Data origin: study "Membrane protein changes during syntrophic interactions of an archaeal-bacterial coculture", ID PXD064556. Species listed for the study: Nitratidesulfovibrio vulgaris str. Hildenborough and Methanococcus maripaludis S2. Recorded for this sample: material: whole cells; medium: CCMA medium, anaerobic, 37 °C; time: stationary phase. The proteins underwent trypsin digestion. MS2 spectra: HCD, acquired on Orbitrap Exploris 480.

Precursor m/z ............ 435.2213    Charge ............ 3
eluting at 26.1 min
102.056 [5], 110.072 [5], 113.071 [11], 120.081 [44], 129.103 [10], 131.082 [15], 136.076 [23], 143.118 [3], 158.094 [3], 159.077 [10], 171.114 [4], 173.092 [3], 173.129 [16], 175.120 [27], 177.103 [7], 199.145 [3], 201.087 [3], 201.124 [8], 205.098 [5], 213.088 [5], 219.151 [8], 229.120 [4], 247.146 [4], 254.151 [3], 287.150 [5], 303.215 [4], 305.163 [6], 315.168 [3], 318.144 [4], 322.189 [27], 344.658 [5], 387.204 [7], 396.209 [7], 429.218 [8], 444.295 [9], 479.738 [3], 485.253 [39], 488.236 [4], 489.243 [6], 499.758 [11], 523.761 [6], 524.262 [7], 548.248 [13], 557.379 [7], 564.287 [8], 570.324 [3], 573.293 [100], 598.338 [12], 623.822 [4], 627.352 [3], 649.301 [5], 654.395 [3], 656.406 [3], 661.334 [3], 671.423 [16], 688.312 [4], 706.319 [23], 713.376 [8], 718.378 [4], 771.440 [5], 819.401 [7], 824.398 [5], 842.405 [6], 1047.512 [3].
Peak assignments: 175.120 y1 +R | 322.189 y2 +F | 485.253 y3 +Y | 598.338 y4 +L | 842.405 y6 +ED | 499.758 y7 2+ +R | 573.293 y8 2+ +F | 623.822 y9 2+ +T | 159.077 b2 +GT | 706.319 b6 | 819.401 b7 +L | 158.094 y1-NH3 | 305.163 y2-NH3 | 824.398 y6-H2O | 564.287 y8-H2O 2+ | 688.312 b6-H2O | 344.658 b6-H2O 2+ | 131.082 a2 | 429.218 parent-H2O 3+ | 201.124 internal-DL-CO | 229.120 internal-DL | 548.248 internal-FRED | 102.056 imm. E | 120.081 imm. F | 136.076 imm. Y
Sequence: GTFREDLYFR (99%)
Chemical formula: C60H86N16O17; Theoretical neutral mass: 1302.6357 Da; Share of listed intensity explained: 66%; Backbone bonds with an ion: 8 of 9; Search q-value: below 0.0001; Protein match: Sigma-54 dependent transcriptional regulator/response regulator (DVU_1419, Q72C65); Position in protein: 293-302; Neutral mass: 1302.642 Da